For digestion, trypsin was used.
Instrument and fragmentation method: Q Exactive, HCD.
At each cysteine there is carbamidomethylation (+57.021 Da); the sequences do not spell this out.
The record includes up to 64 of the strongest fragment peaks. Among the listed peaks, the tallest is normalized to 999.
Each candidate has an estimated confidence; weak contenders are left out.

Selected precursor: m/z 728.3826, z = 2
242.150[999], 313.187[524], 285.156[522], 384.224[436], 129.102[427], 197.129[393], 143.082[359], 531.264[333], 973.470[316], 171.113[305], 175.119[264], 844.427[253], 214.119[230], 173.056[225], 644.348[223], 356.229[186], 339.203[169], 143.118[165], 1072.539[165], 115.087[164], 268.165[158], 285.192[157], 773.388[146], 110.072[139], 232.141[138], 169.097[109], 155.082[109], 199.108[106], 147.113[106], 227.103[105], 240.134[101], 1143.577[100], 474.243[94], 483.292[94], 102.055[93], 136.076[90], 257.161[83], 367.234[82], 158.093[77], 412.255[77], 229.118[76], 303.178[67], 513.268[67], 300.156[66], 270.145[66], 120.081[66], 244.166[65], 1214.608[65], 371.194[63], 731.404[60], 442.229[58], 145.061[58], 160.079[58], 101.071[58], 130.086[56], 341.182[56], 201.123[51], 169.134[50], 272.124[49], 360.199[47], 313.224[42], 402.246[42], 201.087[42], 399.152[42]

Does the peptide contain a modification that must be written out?
No modification to report.

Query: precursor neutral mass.
1454.751 Da, obtained as 2 × (m/z − 1.00728).

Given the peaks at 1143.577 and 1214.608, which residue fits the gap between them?
The gap is 71.031, which matches alanine (A), residue mass 71.037.

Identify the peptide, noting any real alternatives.
AAVAAVEAELGNQGR, 99%

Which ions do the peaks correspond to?
242.150,b3
313.187,b4
285.156,int(LGN)
384.224,b5
143.082,b2
531.264,y5
973.470,y9
171.113,int(AV)
175.119,y1
844.427,y8
644.348,y6
356.229,a5
143.118,int(AV-CO)
1072.539,y10
115.087,a2
285.192,a4
773.388,y7
232.141,y2
1143.577,y11
474.243,y4
483.292,b6
102.055,Imm-E
158.093,y1-NH3
229.118,int(VE)
300.156,int(AVE)
1214.608,y12
371.194,int(AAVE)
101.071,Imm-Q
201.123,int(VE-CO)
360.199,y3
201.087,int(EA)